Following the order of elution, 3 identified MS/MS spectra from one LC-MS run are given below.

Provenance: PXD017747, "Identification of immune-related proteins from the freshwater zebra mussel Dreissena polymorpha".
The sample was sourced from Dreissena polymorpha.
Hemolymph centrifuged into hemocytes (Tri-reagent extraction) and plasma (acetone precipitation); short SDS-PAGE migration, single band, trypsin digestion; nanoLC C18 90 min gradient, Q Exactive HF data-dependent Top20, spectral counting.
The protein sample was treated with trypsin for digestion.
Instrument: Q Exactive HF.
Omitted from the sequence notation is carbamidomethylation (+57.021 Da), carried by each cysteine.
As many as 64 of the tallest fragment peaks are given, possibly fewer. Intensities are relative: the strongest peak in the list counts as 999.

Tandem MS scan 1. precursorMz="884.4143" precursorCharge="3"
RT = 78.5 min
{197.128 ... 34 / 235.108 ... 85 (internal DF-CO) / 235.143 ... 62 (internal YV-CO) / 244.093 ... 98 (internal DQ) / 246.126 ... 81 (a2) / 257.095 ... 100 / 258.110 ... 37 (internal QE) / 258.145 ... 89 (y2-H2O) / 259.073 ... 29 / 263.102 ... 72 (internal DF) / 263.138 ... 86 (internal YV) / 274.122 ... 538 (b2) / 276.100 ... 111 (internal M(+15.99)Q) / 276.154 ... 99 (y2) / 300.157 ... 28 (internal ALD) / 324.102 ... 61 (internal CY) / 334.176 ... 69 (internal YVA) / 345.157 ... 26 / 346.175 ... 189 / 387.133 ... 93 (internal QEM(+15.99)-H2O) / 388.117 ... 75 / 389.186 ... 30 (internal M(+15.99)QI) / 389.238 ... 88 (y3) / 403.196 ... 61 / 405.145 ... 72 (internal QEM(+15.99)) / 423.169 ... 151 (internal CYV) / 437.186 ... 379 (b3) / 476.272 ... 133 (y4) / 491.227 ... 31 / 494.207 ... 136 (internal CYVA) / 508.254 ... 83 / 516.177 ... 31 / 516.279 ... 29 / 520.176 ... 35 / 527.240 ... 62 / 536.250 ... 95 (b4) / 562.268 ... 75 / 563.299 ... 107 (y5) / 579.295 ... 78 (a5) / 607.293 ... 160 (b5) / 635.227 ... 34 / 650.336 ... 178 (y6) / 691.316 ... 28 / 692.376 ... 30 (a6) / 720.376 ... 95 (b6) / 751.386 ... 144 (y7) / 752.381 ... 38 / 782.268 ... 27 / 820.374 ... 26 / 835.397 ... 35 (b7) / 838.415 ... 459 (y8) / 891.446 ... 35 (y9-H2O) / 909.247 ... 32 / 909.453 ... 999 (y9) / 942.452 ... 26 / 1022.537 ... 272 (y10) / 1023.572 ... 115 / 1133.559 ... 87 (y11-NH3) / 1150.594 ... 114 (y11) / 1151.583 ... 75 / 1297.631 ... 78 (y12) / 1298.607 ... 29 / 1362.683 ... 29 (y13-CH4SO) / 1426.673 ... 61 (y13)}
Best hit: LCYVALDFDQEM(+15.99)QIASTSSSLEK, 99%
Calculated monoisotopic mass: 2650.2142 Da
Bonds covered: 18 of 22
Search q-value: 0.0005
Source protein: Actin (DPMN_090930, A0A9D4KZI6)
Order taken from the database: L1-C2, F8-Q10, E22-K23

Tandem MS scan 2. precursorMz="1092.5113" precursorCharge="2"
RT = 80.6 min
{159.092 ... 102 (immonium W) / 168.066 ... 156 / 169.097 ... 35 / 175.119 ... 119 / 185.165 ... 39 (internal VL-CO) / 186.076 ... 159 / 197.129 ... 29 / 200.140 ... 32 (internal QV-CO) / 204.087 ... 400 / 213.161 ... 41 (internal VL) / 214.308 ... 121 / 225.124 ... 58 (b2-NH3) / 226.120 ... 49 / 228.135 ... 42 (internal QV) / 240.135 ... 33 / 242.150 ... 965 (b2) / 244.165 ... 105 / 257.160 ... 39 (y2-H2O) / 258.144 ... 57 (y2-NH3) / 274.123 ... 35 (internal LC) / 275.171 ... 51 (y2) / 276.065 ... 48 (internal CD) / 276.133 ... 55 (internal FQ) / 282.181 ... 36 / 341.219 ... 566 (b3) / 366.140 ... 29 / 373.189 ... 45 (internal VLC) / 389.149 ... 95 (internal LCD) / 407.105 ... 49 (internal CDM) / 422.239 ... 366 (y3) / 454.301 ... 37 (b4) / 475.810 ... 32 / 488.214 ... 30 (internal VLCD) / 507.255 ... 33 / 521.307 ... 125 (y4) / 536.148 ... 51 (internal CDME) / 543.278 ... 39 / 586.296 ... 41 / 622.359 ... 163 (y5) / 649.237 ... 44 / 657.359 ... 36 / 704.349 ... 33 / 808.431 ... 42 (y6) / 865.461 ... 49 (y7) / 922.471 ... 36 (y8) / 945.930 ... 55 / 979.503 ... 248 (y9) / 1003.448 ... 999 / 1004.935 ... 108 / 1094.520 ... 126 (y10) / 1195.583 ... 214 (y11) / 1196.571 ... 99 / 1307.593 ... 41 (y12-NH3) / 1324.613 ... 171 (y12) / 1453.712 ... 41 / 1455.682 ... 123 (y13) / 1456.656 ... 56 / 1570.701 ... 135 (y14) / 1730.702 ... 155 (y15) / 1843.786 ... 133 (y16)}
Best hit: IQVLCDMETDGGGWTVFQK, 99%
Calculated monoisotopic mass: 2183.0027 Da
Bonds covered: 16 of 18
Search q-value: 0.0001
Source protein: Fibrinogen C-terminal domain-containing protein (DPMN_177875, A0A9D4IJD2)
Order taken from the database: I1-Q2, Q18-K19

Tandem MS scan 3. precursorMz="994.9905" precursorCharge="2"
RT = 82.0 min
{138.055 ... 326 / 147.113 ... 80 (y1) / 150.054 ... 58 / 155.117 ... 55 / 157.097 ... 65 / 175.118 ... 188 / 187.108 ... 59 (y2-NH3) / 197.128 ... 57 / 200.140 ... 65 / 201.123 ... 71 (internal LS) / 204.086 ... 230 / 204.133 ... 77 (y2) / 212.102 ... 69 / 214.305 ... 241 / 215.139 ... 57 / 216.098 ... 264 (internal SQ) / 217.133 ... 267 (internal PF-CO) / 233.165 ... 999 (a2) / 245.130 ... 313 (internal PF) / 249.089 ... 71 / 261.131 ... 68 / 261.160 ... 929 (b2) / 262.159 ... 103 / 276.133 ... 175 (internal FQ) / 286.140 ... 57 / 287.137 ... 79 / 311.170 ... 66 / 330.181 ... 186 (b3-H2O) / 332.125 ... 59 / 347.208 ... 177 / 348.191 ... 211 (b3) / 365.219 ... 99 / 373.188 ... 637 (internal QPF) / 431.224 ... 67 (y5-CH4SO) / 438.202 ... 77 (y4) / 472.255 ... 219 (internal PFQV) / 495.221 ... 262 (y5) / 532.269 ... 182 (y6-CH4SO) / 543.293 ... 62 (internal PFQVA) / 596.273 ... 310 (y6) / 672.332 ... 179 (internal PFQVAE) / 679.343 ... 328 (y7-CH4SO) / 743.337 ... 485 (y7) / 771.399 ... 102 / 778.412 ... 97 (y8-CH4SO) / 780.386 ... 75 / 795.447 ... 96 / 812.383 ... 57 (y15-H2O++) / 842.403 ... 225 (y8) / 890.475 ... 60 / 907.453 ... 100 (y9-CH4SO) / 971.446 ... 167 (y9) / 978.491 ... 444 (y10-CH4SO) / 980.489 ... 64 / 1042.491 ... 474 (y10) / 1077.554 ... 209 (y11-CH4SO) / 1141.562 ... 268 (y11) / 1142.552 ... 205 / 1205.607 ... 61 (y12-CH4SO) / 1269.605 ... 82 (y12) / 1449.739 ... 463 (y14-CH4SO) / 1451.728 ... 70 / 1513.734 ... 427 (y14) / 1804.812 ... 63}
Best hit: FLSQPFQVAEVFTGSM(+15.99)GK, 99%
Calculated monoisotopic mass: 1987.9713 Da
Bonds covered: 14 of 17
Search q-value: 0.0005
Source protein: ATP synthase subunit beta (DPMN_063231, A0A9D4HJY7)
Order taken from the database: F1-L2, P5-F6, S15-M16